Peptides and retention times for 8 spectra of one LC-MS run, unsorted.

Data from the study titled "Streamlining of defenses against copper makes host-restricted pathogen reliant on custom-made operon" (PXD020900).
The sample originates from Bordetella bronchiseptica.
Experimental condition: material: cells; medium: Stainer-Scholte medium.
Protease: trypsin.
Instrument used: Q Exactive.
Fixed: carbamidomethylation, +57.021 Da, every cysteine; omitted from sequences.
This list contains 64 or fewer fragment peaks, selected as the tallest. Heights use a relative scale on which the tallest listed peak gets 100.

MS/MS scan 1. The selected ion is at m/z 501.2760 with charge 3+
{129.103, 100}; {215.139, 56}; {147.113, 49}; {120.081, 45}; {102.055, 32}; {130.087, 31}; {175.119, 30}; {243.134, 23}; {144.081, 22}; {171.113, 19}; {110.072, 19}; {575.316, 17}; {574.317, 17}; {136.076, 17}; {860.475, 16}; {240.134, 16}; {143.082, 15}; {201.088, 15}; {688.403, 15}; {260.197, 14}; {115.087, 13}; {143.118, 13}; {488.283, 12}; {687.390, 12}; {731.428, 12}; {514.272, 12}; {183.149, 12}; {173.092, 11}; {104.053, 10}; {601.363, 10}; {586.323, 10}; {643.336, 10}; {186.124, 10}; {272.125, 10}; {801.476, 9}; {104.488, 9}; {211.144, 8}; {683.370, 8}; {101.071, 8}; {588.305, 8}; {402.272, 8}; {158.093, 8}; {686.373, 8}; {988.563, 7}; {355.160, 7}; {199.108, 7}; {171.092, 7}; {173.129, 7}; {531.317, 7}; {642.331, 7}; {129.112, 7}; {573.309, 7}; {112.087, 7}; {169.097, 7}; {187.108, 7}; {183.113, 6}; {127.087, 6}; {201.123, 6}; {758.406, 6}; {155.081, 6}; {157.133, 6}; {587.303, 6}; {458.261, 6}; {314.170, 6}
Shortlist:
1) LEAAEKESIEAAIK [99%]
Matched peaks:
* 102.055 = E immonium
* 129.103 = y1-H2O+
* 130.087 = y1-NH3+
* 147.113 = y1+
* 215.139 = a2+
* 243.134 = b2+
* 260.197 = y2+
* 272.125 = internal EAA
* 314.170 = b3+
* 402.272 = y4+
* 458.261 = internal KESI
* 531.317 = y5+
* 586.323 = y11-NH3++
* 731.428 = y7+
* 860.475 = y8+
* 988.563 = y9+
Recorded at 101.0 min

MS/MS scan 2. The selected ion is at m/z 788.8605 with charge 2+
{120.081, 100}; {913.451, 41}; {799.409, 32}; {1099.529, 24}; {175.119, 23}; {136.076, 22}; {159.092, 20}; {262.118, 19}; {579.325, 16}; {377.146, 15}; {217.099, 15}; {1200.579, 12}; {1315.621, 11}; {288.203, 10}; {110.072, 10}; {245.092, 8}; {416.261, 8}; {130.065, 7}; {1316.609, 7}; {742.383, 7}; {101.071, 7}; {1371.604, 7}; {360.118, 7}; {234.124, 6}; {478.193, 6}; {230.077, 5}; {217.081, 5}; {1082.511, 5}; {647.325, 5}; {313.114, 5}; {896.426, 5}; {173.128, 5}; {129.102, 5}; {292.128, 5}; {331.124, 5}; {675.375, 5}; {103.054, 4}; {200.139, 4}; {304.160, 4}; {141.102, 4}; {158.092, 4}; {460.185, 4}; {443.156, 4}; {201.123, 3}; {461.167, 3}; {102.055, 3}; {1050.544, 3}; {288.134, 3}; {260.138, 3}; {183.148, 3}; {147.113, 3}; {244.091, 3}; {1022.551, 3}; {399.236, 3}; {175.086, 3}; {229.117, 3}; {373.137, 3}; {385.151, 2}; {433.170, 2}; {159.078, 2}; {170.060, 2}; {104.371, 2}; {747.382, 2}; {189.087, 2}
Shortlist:
1) FNDTWNGYYQLR [99%]
Matched peaks:
* 101.071 = Q immonium
* 120.081 = F immonium
* 136.076 = Y immonium
* 158.092 = y1-NH3+
* 159.092 = W immonium
* 175.119 = y1+
* 189.087 = internal DT-CO
* 217.081 = internal DT
* 230.077 = internal ND
* 234.124 = a2+
* 245.092 = b2-NH3+
* 260.138 = internal TW-CO
* 262.118 = b2+
* 288.134 = internal TW
* 288.203 = y2+
* 292.128 = internal YQ
* 313.114 = internal NDT-H2O
* 331.124 = internal NDT
* 360.118 = b3-NH3+
* 377.146 = b3+
* 399.236 = y3-NH3+
* 416.261 = y3+
* 460.185 = b4-H2O+
* 461.167 = b4-NH3+
* 478.193 = b4+
* 579.325 = y4+
* 742.383 = y5+
* 799.409 = y6+
* 896.426 = y7-NH3+
* 913.451 = y7+
* 1082.511 = y8-NH3+
* 1099.529 = y8+
* 1200.579 = y9+
Recorded at 167.1 min

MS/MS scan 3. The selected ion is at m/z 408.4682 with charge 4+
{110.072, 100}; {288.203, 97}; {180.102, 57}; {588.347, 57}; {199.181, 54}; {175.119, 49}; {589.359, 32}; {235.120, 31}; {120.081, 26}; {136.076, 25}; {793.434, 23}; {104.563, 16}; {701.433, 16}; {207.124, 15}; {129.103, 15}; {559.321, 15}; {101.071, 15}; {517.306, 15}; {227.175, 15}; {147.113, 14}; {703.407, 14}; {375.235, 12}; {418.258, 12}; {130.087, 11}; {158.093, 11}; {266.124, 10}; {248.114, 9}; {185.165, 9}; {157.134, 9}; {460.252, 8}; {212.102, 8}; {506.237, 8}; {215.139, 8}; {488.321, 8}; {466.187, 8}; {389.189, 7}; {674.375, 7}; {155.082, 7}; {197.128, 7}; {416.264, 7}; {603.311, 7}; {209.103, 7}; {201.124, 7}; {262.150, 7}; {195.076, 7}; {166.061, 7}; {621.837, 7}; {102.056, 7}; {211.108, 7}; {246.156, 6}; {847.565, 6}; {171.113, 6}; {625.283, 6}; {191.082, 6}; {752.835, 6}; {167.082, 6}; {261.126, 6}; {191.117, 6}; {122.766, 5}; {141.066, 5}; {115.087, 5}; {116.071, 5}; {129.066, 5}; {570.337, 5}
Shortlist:
1) LM(+15.99)QALGAHPHVGDIR [99%]
Matched peaks:
* 101.071 = Q immonium
* 110.072 = H immonium
* 158.093 = y1-NH3+
* 175.119 = y1+
* 197.128 = b2-CH4SO+
* 261.126 = b2+
* 266.124 = internal GAH
* 288.203 = y2+
* 389.189 = b3+
* 460.252 = y4+
* 506.237 = internal PHVGD
* 559.321 = y5+
* 621.837 = y12++
* 793.434 = y7+
Recorded at 77.7 min

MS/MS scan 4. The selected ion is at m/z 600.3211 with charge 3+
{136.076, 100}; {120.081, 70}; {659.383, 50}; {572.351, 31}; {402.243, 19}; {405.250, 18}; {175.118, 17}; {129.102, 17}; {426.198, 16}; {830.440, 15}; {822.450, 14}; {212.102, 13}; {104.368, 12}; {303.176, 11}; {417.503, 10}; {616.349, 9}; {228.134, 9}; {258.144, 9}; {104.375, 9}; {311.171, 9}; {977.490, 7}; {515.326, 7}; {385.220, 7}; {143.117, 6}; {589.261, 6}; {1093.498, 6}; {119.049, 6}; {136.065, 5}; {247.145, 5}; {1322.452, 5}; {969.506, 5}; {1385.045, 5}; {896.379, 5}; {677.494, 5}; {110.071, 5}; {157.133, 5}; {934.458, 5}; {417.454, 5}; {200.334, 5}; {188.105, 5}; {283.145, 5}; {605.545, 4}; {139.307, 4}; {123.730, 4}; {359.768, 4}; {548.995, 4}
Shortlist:
1) KLYPNVDFYSGIVQR [99%]
Matched peaks:
* 120.081 = F immonium
* 136.076 = Y immonium
* 175.118 = y1+
* 212.102 = internal PN
* 228.134 = internal VQ
* 258.144 = internal SGI
* 303.176 = y2+
* 311.171 = internal PNV
* 385.220 = y3-NH3+
* 402.243 = y3+
* 405.250 = b3+
* 426.198 = internal PNVD
* 515.326 = y4+
* 572.351 = y5+
* 616.349 = b5+
* 659.383 = y6+
* 822.450 = y7+
* 830.440 = b7+
* 969.506 = y8+
* 977.490 = b8+
Recorded at 171.4 min

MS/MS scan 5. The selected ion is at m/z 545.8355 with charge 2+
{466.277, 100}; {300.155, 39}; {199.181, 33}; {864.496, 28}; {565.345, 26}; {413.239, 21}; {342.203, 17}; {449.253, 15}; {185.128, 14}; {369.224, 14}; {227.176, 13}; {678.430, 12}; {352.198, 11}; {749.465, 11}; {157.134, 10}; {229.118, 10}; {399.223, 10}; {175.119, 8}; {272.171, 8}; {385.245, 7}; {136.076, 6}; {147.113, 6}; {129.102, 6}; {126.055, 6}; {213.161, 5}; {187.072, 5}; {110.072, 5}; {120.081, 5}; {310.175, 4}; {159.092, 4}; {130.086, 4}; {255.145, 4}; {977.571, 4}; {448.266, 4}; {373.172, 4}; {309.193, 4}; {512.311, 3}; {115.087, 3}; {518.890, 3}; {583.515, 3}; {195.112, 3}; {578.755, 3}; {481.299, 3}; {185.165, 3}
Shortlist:
1) ILDALVPPPR [99%]
Matched peaks:
* 157.134 = internal AL-CO
* 175.119 = y1+
* 185.128 = internal AL
* 185.165 = internal LV-CO
* 187.072 = internal DA
* 195.112 = internal PP
* 199.181 = a2+
* 213.161 = internal LV
* 227.176 = b2+
* 229.118 = internal LD
* 255.145 = y2-NH3+
* 272.171 = y2+
* 300.155 = internal LDA
* 342.203 = b3+
* 352.198 = y3-NH3+
* 369.224 = y3+
* 385.245 = a4+
* 399.223 = internal DALV
* 413.239 = b4+
* 448.266 = y4-H2O+
* 449.253 = y4-NH3+
* 466.277 = y4+
* 565.345 = y5+
* 678.430 = y6+
* 749.465 = y7+
* 864.496 = y8+
* 977.571 = y9+
Recorded at 155.4 min

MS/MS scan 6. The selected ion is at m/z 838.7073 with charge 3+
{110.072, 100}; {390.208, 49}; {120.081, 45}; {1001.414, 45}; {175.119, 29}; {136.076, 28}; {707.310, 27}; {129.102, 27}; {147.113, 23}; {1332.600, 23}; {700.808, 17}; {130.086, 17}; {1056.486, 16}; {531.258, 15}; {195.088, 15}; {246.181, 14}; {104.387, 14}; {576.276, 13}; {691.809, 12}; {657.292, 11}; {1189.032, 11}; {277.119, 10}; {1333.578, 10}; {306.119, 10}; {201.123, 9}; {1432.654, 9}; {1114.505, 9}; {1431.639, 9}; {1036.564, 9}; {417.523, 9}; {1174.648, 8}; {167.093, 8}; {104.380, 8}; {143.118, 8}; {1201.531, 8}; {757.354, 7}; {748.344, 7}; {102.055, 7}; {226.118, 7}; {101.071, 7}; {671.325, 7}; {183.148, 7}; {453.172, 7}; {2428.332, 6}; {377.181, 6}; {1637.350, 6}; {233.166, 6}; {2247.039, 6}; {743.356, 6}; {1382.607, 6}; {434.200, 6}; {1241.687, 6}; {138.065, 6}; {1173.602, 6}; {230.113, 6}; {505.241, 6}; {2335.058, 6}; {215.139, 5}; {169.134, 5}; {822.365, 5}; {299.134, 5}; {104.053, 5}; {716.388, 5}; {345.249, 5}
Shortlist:
1) HGEEVRQESFNSIYMMADSGAR [99%]
Matched peaks:
* 101.071 = Q immonium
* 102.055 = E immonium
* 104.053 = M immonium
* 110.072 = H immonium
* 120.081 = F immonium
* 136.076 = Y immonium
* 167.093 = a2+
* 175.119 = y1+
* 195.088 = b2+
* 201.123 = internal SI
* 306.119 = b3-H2O+
* 390.208 = y4+
* 453.172 = b4+
* 505.241 = y5+
* 576.276 = y6+
* 657.292 = b11++
* 691.809 = b12-H2O++
* 700.808 = b12++
* 707.310 = y7+
* 748.344 = b13-H2O++
* 757.354 = b13++
* 1001.414 = y9+
* 1114.505 = y10+
* 1189.032 = y21++
* 1201.531 = y11+
* 1382.607 = b12-H2O+
Recorded at 143.7 min

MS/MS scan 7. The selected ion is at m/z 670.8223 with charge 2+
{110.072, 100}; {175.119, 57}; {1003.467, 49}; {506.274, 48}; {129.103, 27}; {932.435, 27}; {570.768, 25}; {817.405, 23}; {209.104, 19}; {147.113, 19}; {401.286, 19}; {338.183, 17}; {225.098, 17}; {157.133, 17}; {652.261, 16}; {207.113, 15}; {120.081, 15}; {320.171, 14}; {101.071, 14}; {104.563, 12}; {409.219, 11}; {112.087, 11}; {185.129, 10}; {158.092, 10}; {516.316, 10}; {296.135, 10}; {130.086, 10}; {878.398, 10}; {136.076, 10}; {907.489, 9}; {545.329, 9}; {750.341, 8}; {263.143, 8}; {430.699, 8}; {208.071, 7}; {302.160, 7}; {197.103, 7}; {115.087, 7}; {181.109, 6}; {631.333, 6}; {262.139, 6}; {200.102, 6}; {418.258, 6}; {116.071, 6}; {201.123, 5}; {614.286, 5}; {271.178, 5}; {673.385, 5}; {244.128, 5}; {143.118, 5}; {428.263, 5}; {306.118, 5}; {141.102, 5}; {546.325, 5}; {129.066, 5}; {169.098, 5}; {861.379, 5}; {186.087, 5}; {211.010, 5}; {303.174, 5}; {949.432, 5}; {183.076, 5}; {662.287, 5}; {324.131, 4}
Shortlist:
1) LSHADGEDDLIR [99%]
Matched peaks:
* 110.072 = H immonium
* 112.087 = R-NH3 immonium
* 158.092 = y1-NH3+
* 175.119 = y1+
* 181.109 = internal HA-CO
* 197.103 = internal SH-CO
* 201.123 = b2+
* 209.104 = internal HA
* 225.098 = internal SH
* 271.178 = y2-NH3+
* 296.135 = internal SHA
* 320.171 = b3-H2O+
* 324.131 = internal HAD
* 338.183 = b3+
* 401.286 = y3+
* 409.219 = b4+
* 516.316 = y4+
* 570.768 = y10++
* 614.286 = y11++
* 631.333 = y5+
* 817.405 = y7+
* 932.435 = y8+
* 1003.467 = y9+
Recorded at 72.3 min

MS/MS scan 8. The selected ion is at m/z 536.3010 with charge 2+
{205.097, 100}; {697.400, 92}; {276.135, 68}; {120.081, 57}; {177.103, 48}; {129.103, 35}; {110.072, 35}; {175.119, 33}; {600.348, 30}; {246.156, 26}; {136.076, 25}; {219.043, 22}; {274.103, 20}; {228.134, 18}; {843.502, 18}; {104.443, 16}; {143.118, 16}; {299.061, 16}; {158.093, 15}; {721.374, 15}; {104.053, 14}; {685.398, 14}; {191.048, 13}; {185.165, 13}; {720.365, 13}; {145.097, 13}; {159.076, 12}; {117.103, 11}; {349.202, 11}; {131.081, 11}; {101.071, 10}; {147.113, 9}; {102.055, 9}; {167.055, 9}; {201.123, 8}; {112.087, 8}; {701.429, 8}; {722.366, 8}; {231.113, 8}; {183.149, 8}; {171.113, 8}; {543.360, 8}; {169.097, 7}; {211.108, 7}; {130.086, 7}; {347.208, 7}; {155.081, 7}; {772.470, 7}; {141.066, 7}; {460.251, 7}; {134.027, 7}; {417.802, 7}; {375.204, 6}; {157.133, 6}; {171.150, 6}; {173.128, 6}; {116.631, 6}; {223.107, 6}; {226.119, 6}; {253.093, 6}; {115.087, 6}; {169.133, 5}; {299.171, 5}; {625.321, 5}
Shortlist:
1) GFAVPPTVQR [99%]
Matched peaks:
* 101.071 = Q immonium
* 112.087 = R-NH3 immonium
* 120.081 = F immonium
* 143.118 = internal AV-CO
* 158.093 = y1-NH3+
* 171.113 = internal AV
* 173.128 = internal TV-CO
* 175.119 = y1+
* 177.103 = a2+
* 201.123 = internal TV
* 205.097 = b2+
* 228.134 = internal VQ
* 276.135 = b3+
* 347.208 = a4+
* 349.202 = y6++
* 375.204 = b4+
* 600.348 = y5+
* 697.400 = y6+
Recorded at 113.4 min